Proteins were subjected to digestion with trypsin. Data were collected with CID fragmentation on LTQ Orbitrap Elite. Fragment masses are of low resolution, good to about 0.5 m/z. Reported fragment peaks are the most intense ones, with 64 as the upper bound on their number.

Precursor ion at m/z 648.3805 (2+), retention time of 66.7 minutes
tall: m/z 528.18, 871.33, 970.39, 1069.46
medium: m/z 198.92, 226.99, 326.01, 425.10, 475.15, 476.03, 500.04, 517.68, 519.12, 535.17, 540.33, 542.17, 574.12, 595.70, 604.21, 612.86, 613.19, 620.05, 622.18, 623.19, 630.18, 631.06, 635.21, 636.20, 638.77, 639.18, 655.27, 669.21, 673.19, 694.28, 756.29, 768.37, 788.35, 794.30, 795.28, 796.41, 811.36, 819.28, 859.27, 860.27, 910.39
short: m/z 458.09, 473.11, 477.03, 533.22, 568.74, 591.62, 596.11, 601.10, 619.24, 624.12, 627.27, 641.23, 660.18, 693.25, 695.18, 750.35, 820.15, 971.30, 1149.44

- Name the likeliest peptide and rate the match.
  ILVVDDIPANVK [almost certain, 99%]

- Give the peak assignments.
  528.18 (y5) | 641.23 (y6) | 756.29 (y7) | 871.33 (y8) | 970.39 (y9) | 1069.46 (y10) | 535.17 (y10++) | 591.62 (y11++) | 226.99 (b2) | 326.01 (b3) | 425.10 (b4) | 540.33 (b5) | 655.27 (b6) | 768.37 (b7) | 1149.44 (b11) | 750.35 (b7-H2O) | 627.27 (a6) | 639.18 (precursor-H2O++) | 971.30 (y9 M+1)